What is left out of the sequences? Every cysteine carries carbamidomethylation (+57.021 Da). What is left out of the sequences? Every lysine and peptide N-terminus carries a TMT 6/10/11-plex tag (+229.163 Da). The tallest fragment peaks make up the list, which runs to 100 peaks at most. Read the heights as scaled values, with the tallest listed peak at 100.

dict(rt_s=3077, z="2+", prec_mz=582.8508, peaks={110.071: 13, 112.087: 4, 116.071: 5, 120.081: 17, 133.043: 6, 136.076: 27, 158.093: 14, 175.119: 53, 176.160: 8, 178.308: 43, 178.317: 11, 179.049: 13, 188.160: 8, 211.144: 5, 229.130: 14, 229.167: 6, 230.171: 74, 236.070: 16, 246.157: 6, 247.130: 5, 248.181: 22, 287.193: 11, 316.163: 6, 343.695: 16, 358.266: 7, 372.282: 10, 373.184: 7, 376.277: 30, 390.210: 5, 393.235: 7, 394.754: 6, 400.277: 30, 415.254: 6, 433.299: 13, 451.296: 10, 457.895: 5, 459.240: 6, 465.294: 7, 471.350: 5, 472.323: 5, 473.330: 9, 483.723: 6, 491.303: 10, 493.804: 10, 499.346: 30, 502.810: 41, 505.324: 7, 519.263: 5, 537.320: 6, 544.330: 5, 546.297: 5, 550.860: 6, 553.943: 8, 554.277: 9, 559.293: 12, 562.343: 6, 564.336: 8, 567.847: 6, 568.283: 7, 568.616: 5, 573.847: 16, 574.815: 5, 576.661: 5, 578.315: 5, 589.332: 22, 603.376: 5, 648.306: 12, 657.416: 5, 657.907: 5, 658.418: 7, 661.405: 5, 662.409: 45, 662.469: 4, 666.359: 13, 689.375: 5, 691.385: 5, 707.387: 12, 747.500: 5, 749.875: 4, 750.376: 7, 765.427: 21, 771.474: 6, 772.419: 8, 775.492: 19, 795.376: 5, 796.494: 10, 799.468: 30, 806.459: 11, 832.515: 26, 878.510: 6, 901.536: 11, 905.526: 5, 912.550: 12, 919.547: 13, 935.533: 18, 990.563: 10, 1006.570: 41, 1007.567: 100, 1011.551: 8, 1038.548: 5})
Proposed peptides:
- GIVYLGSAR (99%)
PTMs: only the fixed ones
Molecular formula: C50[13C]4H90N13[15N]O14
Matched intensity: 36%
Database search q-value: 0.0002
Measured neutral mass: 1163.687 Da
Order taken from the database: none
Peaks accounted for: 175.119 y1 +R | 246.157 y2 +A | 390.210 y4 +GS | 666.359 y6 +YL | 765.427 y7 +V | 878.510 y8 +I | 287.193 b1 +G | 400.277 b2 +I | 499.346 b3 +V | 662.409 b4 +Y | 775.492 b5 +L | 832.515 b6 +G | 919.547 b7 +S | 158.093 y1-NH3 | 229.130 y2-NH3 | 316.163 y3-NH3 | 373.184 y4-NH3 | 901.536 b7-H2O | 372.282 a2 | 471.350 a3 | 747.500 a5 | 573.847 parent-H2O^2 | 112.087 imm(R-NH3) | 136.076 imm(Y) | 230.171 intact tag

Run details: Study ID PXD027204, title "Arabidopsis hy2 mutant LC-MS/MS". Biological source: Arabidopsis thaliana. Experimental condition: strain: Col-4; material: seedlings; genotype: wild type; medium: half-strength Murashige and Skoog, 1% sucrose, agar; fraction: 5. Proteins were subjected to digestion with trypsin. Setup: Orbitrap Fusion Lumos, HCD.